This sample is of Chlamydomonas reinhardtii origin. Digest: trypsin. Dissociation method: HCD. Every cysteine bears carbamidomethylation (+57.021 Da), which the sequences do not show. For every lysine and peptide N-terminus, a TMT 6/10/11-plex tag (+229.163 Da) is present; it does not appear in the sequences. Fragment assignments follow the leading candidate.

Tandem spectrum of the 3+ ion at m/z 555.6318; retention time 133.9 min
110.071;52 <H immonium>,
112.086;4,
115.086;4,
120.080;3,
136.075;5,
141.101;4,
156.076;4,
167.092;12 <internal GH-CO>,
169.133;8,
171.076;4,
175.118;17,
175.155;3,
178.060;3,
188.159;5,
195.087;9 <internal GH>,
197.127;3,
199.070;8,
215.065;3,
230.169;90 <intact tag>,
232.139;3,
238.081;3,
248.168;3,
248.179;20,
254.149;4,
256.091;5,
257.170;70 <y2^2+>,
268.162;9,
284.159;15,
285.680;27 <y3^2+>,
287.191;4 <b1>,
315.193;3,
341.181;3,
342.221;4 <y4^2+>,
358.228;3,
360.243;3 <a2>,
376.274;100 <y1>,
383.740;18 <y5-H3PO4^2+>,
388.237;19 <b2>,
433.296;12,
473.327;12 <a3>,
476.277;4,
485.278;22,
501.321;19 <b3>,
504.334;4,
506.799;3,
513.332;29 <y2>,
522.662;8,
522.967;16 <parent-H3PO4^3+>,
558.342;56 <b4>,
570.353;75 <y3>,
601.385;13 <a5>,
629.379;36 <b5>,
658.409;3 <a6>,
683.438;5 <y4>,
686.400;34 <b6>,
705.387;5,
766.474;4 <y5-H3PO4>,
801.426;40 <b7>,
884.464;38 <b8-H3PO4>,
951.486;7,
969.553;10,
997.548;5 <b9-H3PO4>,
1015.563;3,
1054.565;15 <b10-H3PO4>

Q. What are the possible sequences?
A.
1. GTLGAGDT(+79.97)LGHK [99%]

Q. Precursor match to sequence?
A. Against the calculated m/z of 555.6306, the error is +2.1 ppm.

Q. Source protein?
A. Outer dynein arm protein 1 (ODA1, A8JF70), residues 19 to 30.